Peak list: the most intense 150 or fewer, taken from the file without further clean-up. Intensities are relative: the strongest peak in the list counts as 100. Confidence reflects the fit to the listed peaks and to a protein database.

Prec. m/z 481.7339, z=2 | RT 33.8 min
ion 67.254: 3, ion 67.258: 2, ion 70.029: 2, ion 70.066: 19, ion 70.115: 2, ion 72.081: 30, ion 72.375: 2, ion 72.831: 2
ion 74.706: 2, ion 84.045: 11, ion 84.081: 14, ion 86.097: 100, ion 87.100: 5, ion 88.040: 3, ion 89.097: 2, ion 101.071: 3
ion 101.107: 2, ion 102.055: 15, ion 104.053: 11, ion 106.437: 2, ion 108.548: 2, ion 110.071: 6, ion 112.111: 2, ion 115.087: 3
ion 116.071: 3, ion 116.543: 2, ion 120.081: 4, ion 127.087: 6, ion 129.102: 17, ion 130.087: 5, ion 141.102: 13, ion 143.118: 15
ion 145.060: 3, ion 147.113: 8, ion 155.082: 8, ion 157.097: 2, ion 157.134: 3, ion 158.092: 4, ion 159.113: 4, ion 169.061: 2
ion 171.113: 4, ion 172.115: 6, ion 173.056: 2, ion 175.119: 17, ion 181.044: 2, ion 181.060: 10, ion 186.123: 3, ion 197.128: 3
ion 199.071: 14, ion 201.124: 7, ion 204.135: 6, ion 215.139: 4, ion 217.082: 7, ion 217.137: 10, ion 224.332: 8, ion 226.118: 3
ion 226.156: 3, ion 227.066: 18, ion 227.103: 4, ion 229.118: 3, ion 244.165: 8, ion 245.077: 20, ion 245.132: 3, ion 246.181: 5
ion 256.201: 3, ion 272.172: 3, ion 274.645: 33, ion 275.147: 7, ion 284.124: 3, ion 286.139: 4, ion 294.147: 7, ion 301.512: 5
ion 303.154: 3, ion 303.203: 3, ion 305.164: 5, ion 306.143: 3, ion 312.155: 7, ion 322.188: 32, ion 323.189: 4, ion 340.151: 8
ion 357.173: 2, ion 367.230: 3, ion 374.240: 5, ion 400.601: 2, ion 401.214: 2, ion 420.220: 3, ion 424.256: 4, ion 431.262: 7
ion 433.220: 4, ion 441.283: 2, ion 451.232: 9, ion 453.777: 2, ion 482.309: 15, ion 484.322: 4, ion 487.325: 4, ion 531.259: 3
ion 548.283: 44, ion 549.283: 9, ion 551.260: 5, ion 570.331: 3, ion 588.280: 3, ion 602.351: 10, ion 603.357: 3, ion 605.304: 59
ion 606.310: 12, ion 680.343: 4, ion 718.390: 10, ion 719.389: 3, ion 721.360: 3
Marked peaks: 175.12 is y(1), 322.19 is y(2), 451.23 is y(3), 548.28 is y(4), 274.65 is y(4)++, 605.30 is y(5), 303.15 is y(5)++, 718.39 is y(6), 245.08 is b(2), 158.09 is y(1)-NH3, 305.16 is y(2)-NH3, 433.22 is y(3)-H2O, 531.26 is y(4)-NH3, 588.28 is y(5)-NH3, 294.15 is y(5)-H2O++, 227.07 is b(2)-H2O, 340.15 is b(3)-H2O, 102.06 is a(1), 217.08 is a(2), 127.09 is int GP-CO, 143.12 is int LG-CO, 155.08 is int GP, 171.11 is int LG, 201.12 is int DL-CO, 227.10 is int PE, 229.12 is int DL, 284.12 is int GPE, 286.14 is int DLG, 70.07 is immonium P, 84.05 is immonium E-H2O, 86.10 is immonium L/I, 88.04 is immonium D, 120.08 is immonium F, 87.10 is immonium L/I M+1, 275.15 is y(4)++ M+1, 323.19 is y(2) M+1, 549.28 is y(4) M+1, 606.31 is y(5) M+1, 719.39 is y(6) M+1
Best hit: EDLGPEFR
Probability correct: 0.99
Other contenders: none close
Mods: none; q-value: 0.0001; Species: Streptomyces peucetius

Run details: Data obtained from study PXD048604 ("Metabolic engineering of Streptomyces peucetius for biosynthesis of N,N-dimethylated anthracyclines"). Taxonomy: Streptomyces peucetius subsp. caesius. Cleavage enzyme: trypsin. MS instrument: Q Exactive HF | fragmentation: HCD.